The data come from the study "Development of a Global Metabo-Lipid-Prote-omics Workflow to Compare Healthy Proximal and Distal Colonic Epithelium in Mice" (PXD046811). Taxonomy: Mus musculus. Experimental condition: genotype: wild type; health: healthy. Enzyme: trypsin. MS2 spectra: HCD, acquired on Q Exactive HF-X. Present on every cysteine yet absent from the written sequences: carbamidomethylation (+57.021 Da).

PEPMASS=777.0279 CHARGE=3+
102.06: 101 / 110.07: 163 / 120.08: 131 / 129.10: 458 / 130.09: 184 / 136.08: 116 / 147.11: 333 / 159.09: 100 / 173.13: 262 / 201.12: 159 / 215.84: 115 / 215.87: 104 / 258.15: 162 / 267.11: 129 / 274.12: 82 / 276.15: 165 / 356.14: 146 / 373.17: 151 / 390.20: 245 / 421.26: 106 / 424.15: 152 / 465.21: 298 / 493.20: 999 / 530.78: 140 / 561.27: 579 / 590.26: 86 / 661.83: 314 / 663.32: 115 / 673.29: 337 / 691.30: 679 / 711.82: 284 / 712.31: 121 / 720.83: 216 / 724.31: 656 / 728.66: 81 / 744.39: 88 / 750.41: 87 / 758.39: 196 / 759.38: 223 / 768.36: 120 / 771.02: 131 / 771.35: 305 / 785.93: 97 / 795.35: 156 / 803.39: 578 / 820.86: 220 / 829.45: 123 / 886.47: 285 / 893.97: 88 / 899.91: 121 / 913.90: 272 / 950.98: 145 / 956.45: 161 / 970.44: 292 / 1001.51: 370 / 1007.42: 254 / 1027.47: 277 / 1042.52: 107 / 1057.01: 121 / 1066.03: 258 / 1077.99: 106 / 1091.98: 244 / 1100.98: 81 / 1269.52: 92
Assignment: RYTMGDAPDFDRSQWLNEK (almost certain)
Modified residues: none; Molecular formula: C101H149N29O33S; Calculated mass: 2328.0593 Da; Precursor mass error: +1.1 ppm; Share of listed intensity explained: 44%; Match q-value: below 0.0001; Neutral mass: 2328.062 Da; Stretches of unproven order: R1-D6, P8-D9, F10-D11, R12-Q14
Fragment annotation:
ion	m/z
b6+	724.31
y13++	803.39
y1-H2O+	129.10
y1+	147.11
y10++	661.83
precursor-NH3+++	771.35
b16++	970.44
b17++	1027.47
b15++	913.90
b9+	1007.42
y3+	390.20
b18++	1091.98
b14++	820.86
y1-NH3+	130.09
y2+	276.15
y2-H2O+	258.15
b7+	795.35
y3-NH3+	373.17
y8++	530.78
imm F	120.08
precursor-H2O+++	771.02
imm Y	136.08
y18-H2O++	1077.99
imm E	102.06
imm W	159.09
b11+	1269.52